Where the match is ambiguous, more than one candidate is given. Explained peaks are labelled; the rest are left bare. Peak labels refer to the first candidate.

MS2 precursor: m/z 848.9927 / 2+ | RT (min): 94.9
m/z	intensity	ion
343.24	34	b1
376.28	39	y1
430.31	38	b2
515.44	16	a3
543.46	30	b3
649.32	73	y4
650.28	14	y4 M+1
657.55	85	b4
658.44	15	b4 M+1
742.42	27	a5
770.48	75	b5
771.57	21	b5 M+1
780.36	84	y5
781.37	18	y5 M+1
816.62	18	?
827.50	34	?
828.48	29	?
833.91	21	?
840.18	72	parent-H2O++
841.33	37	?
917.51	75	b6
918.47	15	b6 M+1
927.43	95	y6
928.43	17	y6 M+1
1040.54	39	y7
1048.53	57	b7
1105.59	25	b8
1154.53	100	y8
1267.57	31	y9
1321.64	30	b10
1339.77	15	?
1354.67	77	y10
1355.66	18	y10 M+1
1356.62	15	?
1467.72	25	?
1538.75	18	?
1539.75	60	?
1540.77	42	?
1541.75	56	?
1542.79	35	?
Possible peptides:
1. (tmt)-LSINLFMGSEK(tmt), 99%
Modified residues: a TMT 6/10/11-plex tag on the N-terminus and a TMT 6/10/11-plex tag on K11
Matched intensity: 75%
Taxon: Mus musculus
Neutral mass: 1695.971 Da
Order taken from the database: S9-E10

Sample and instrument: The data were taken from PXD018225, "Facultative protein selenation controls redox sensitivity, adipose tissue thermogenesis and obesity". This one is from Mus musculus. Digestion was done with trypsin. The instrument in this experiment was LTQ Orbitrap Velos; ions were fragmented by CID. Low-resolution MS/MS; allow 0.5 m/z on fragment masses.